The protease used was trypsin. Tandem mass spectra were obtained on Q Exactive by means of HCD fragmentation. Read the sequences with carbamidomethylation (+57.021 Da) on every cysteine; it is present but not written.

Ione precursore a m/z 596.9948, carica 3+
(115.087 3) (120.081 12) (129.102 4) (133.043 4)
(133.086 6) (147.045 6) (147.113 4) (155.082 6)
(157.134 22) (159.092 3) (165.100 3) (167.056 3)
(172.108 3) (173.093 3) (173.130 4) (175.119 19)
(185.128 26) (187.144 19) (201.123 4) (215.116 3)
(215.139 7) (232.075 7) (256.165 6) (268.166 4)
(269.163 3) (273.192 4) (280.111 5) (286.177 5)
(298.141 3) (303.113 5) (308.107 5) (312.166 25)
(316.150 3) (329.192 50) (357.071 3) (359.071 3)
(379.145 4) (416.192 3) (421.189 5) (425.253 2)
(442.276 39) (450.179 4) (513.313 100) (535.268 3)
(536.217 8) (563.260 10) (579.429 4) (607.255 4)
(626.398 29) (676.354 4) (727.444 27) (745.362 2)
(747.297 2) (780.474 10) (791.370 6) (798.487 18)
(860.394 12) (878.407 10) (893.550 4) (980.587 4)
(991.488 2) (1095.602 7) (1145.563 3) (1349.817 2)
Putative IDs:
* LAACFLDSLATLALPGR - 99%
Mods: only the fixed ones | Chemical formula: C80H133N21O23S | Precursor error: +1.2 ppm | Matched intensity: 90% | Measured neutral mass: 1787.963 Da | Residues whose order the peaks leave open: L1-A2, P15-G16
Peak labels:
(115.087 3)(n/a) (120.081 12)(imm. F) (129.102 4)(n/a) (133.043 4)(imm. C(cam))
(133.086 6)(n/a) (147.045 6)(n/a) (147.113 4)(n/a) (155.082 6)(int. PG)
(157.134 22)(a2) (159.092 3)(n/a) (165.100 3)(y3^2) (167.056 3)(n/a)
(172.108 3)(n/a) (173.093 3)(int. AT) (173.130 4)(int. SL-CO) (175.119 19)(y1)
(185.128 26)(b2) (187.144 19)(int. TL-CO) (201.123 4)(int. SL) (215.116 3)(y2-NH3)
(215.139 7)(int. TL) (232.075 7)(int. AC) (256.165 6)(b3) (268.166 4)(int. LPG)
(269.163 3)(n/a) (273.192 4)(n/a) (280.111 5)(int. CF-CO) (286.177 5)(int. LAT)
(298.141 3)(int. LDS-H2O) (303.113 5)(int. AAC) (308.107 5)(int. CF) (312.166 25)(y3-NH3)
(316.150 3)(int. LDS) (329.192 50)(y3) (357.071 3)(n/a) (359.071 3)(n/a)
(379.145 4)(int. ACF) (416.192 3)(b4) (421.189 5)(int. CFL) (425.253 2)(y4-NH3)
(442.276 39)(y4) (450.179 4)(int. AACF) (513.313 100)(y5) (535.268 3)(a5)
(536.217 8)(int. CFLD) (563.260 10)(b5) (579.429 4)(n/a) (607.255 4)(n/a)
(626.398 29)(y6) (676.354 4)(b6) (727.444 27)(y7) (745.362 2)(n/a)
(747.297 2)(n/a) (780.474 10)(y8-H2O) (791.370 6)(b7) (798.487 18)(y8)
(860.394 12)(b8-H2O) (878.407 10)(b8) (893.550 4)(y9-H2O) (980.587 4)(y10-H2O)
(991.488 2)(b9) (1095.602 7)(y11-H2O) (1145.563 3)(b11-H2O) (1349.817 2)(n/a)